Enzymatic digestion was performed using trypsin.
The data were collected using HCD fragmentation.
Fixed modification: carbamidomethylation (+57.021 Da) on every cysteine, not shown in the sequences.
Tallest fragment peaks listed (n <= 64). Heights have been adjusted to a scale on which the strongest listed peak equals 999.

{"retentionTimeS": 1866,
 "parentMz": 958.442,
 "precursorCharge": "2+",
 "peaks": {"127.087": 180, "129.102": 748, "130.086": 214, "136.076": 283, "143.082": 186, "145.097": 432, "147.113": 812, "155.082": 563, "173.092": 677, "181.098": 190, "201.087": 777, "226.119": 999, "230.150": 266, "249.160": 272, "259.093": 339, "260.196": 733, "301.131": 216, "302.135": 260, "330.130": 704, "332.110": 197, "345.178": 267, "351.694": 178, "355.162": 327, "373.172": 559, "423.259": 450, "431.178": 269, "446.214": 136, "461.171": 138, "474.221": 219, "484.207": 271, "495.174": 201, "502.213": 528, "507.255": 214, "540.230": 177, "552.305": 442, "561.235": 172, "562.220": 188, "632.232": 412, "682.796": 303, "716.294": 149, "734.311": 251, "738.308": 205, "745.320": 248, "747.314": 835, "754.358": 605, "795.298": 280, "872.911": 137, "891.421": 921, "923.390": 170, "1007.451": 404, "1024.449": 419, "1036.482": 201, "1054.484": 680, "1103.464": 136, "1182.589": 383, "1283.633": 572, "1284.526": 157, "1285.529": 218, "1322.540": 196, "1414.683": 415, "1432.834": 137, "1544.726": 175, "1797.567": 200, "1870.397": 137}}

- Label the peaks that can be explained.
  129.102 is y1-H2O, 130.086 is y1-NH3, 136.076 is immonium Y, 145.097 is a2, 147.113 is y1, 155.082 is b2-H2O, 173.092 is b2, 201.087 is internal AE, 226.119 is b3-H2O, 230.150 is internal TK, 259.093 is internal EE, 260.196 is y2, 301.131 is internal YH, 302.135 is internal TAE, 330.130 is internal AEE, 332.110 is internal SDE, 345.178 is a4, 355.162 is b4-H2O, 373.172 is b4, 423.259 is y3, 431.178 is internal TAEE, 461.171 is internal AEEM, 474.221 is a5, 484.207 is b5-H2O, 495.174 is internal SDEY, 502.213 is b5, 552.305 is y4, 682.796 is b12++, 716.294 is b7-H2O, 734.311 is b7, 738.308 is b13-H2O++, 747.314 is b13++, 754.358 is y6, 891.421 is y7, 1007.451 is b9-H2O, 1036.482 is y8-H2O, 1054.484 is y8, 1182.589 is y9, 1283.633 is y10, 1414.683 is y11

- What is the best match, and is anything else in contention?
  ATAEEMTKYHSDEYIK, secure, 99%

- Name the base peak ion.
  m/z 226.119 corresponds to b3-H2O, i.e. the first 3 residues (ATA), charge 1+ after loss of water.

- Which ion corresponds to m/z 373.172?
  The annotation at m/z 373.172 is b4, which stands for the first 4 residues (ATAE), charge 1+.

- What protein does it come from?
  Histone deacetylase 2 (HDAC2, Q92769), residues 60 to 75.